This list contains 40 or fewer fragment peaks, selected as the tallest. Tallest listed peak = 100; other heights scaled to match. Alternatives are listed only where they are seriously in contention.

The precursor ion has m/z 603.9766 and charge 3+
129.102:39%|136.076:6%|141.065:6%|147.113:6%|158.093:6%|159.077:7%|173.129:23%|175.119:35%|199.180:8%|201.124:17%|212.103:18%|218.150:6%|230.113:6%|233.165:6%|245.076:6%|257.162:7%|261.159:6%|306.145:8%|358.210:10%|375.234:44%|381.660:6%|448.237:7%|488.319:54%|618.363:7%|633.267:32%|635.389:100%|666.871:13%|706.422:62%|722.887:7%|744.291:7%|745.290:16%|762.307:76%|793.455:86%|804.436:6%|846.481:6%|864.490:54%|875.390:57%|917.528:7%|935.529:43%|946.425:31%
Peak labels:
175.119 → y1 +R
375.234 → y3 +TV
488.319 → y4 +L
635.389 → y5 +F
706.422 → y6 +A
793.455 → y7 +S
864.490 → y8 +A
935.529 → y9 +A
633.267 → b5
762.307 → b6 +E
381.660 → b6++
875.390 → b7 +L
946.425 → b8 +A
158.093 → y1-NH3
257.162 → y2-NH3
358.210 → y3-NH3
618.363 → y5-NH3
846.481 → y8-H2O
917.528 → y9-H2O
744.291 → b6-H2O
141.065 → int AS-H2O
159.077 → int AS
173.129 → int TV-CO
201.124 → int TV
212.103 → int TQ-H2O
230.113 → int TQ
233.165 → int FL-CO
245.076 → int DE
261.159 → int FL
306.145 → int SAF
ID: KC[Carbamidomethyl]TQDELAASAFLTVR [secure]
Elemental formula: C77H128N22O26S
Calculated monoisotopic mass: 1808.9091 Da
Intensity explained: 88%
Backbone bonds with an ion: 10 of 15
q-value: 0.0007
Precursor neutral mass: 1808.908 Da
Order not shown by the fragments: K1-D5, T14-V15

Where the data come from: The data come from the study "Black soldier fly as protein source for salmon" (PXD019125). Material from Salmo salar was analysed. The sample: material: skin mucus; time: 7 weeks of feeding. Proteins were digested with trypsin. Instrument: Q Exactive; fragmentation: HCD.